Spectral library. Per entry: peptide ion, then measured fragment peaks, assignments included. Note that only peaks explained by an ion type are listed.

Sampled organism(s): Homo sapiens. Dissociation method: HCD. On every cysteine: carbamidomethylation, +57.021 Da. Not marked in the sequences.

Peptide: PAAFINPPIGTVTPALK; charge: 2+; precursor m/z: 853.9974
-----
1093.66 100 = y11
387.20 48 = b4
240.13 45 = b3
1207.71 32 = y12
359.21 27 = a4
169.10 19 = b2
428.29 19 = y4
996.61 18 = y10
500.29 16 = b5
547.33 16 = y11^2
597.30 14 = b6-17
614.33 14 = b6
472.29 12 = a5
1320.79 9 = y13
529.34 9 = y5
786.47 9 = y8
1075.65 8 = y11-18
141.10 7 = a2
309.16 7 = internal-NPP
260.20 4 = y2
565.34 3 = internal-PPIGTV
219.11 3 = internal-AF
1190.68 3 = y12-17
282.18 3 = internal-PAL
466.27 3 = internal-PPIGT
308.20 3 = internal-PPI
729.46 3 = y7
586.34 3 = a6
-----
Probability: 0.99